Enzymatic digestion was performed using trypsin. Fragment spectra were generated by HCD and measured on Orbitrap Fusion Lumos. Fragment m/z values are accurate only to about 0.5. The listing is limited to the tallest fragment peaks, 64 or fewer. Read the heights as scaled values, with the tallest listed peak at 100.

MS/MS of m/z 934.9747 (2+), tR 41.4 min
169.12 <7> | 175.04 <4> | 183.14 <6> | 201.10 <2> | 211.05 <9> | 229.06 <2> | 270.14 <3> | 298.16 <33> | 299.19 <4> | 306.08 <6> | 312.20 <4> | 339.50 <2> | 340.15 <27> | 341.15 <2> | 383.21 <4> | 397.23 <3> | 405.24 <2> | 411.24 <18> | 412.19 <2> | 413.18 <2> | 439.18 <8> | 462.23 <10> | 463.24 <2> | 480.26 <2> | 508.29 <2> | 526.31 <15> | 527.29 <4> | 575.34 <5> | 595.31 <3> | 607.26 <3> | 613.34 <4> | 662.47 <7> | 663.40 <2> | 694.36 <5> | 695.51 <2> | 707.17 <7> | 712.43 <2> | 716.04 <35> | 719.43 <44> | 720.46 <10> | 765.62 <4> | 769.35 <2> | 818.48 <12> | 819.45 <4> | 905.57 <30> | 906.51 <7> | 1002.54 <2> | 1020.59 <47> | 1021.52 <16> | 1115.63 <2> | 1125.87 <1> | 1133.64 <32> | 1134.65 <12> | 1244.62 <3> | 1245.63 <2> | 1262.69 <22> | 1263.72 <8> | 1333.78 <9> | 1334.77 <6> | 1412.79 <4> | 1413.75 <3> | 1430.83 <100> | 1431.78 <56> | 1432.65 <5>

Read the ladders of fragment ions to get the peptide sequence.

The precursor's neutral mass is 1867.935 Da, given m/z 934.9747 and charge 2+.

y ladder (C-terminus first), start = water + proton (19.018):
y1 175.04: +156.02 = R
y2 306.08: +131.04 = M
y3 405.24: +99.16 = V
y4 462.23: +56.99 = G
y5 575.34: +113.11 = L/I
y6 662.47: +87.13 = S
y7 719.43: +56.96 = G
y8 818.48: +99.05 = V
y9 905.57: +87.09 = S
y10 1020.59: +115.02 = D
y11 1133.64: +113.05 = L/I
y12 1262.69: +129.05 = E
y13 1333.78: +71.09 = A
y14 1430.83: +97.05 = P
The whole peptide (MH+) lies 438.11 above the last y ion, matching a gap that this step does not resolve

Beginning at a proton (1.007), read the b ions from the N-terminus:
b2 211.05: +210.04 = a mass that would fit L/I + P
b3 340.15: +129.10 = E
b4 439.18: +99.03 = V
b6 607.26: +168.08 = a mass that would fit A + P

Partial sequence: [gap 210.04]EVPAELDSVGSLGVMR. L is written for L/I.

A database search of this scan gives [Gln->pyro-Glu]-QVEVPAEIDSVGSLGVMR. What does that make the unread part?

210.04: [Gln->pyro-Glu]-QV, 210.100 by calculation
Total: 1867.935 Da calculated, 1867.935 Da from the precursor.

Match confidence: confident
Fragment annotation: y1+ = 175.04, a2+ = 183.14, b2+ = 211.05, y2+ = 306.08, a3+ = 312.20, b3+ = 340.15, y3+ = 405.24, a4+ = 411.24, b4+ = 439.18, y4+ = 462.23, y4+ M+1 = 463.24, a5+ = 508.29, y5+ = 575.34, b6+ = 607.26, y6+ = 662.47, y6+ M+1 = 663.40, y14++ = 716.04, y7+ = 719.43, y7+ M+1 = 720.46, y15++ = 765.62, y8+ = 818.48, y8+ M+1 = 819.45, y9+ = 905.57, y9+ M+1 = 906.51, y10-H2O+ = 1002.54, y10+ = 1020.59, y10+ M+1 = 1021.52, y11-H2O+ = 1115.63, y11+ = 1133.64, y11+ M+1 = 1134.65, y12-H2O+ = 1244.62, y12+ = 1262.69, y12+ M+1 = 1263.72, y13+ = 1333.78, y13+ M+1 = 1334.77, y14-H2O+ = 1412.79, y14+ = 1430.83, y14+ M+1 = 1431.78